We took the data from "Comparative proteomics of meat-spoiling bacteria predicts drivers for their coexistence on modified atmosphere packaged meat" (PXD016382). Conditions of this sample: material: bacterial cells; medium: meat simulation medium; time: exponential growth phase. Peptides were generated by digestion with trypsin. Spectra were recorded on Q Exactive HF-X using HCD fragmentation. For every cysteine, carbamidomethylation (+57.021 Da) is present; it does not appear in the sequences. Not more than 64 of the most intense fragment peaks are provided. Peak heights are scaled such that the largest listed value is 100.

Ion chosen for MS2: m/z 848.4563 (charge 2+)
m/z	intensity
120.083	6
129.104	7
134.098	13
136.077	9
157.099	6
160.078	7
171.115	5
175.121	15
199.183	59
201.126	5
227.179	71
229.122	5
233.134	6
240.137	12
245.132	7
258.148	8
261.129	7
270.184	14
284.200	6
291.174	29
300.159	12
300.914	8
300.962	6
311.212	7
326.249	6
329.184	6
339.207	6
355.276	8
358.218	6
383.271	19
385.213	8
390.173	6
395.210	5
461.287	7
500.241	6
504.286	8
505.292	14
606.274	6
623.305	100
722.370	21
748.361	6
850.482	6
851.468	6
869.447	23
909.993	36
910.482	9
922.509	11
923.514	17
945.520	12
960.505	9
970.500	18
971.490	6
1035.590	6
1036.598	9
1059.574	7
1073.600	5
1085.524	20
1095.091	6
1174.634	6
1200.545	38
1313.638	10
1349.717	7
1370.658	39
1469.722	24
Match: IIVGLDDTFVPMGYR
Posterior probability: 99%
Modifications: none | Chemical formula: C78H122N18O22S | Theoretical neutral mass: 1694.8702 Da | Precursor error: +16.4 ppm | Bond coverage: 11 of 14 | Protein match: Amino acid ABC transporter substrate-binding protein (RAK27_16345, A0AAW9JY36) | Protein positions: 34-48 | Protein's organism: Carnobacterium maltaromaticum
Explained peaks: y5 (623.31), b2 (227.18), a2 (199.18), y12 (1370.66), y10 (1200.55), y13 (1469.72), y7 (869.45), y6 (722.37), y9 (1085.52), b4 (383.27), y8 (970.50), y1 (175.12), internal IVG (270.18), y11 (1313.64), imm. Y (136.08), internal VGLD (385.21), a4 (355.28), internal VG-CO (129.10), b3 (326.25), internal VG (157.10), imm. F (120.08), y5-NH3 (606.27), y3 (395.21), b10 (1073.60), internal LD-CO (201.13), internal GL (171.12), internal LD (229.12)